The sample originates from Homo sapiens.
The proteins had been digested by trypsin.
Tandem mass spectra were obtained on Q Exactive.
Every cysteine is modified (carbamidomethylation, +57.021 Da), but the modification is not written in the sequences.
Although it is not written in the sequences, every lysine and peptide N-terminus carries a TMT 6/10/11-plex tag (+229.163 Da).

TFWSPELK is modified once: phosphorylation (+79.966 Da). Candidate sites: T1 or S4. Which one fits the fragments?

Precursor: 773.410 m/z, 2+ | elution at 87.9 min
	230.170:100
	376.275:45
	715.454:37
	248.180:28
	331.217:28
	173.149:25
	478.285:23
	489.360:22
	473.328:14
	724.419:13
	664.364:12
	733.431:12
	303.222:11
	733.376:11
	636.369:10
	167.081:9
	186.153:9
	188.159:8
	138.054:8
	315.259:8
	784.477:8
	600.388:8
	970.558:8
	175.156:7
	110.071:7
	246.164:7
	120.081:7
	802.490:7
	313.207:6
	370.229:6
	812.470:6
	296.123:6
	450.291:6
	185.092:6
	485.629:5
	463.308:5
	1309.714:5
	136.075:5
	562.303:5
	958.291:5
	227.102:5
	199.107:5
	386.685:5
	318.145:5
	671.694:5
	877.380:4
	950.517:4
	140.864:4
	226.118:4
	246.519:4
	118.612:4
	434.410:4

S4 fits b1 at 331.217, b2 at 478.285 and b3 at 664.364; the alternative, T1, fails to. Site: S4. Peptide: TFWS[Phospho]PELK.

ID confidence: 0.99
Fragment ions:
230.170: whole tag
376.275: y1
715.454: y4
331.217: b1
478.285: b2
489.360: y2
724.419: prec-H3PO4^2
664.364: b3
303.222: a1
636.369: a3
784.477: y5-H3PO4
600.388: y3-H2O
970.558: y6-H3PO4
120.081: imm F
450.291: a2
227.102: int(PE)
199.107: int(PE-CO)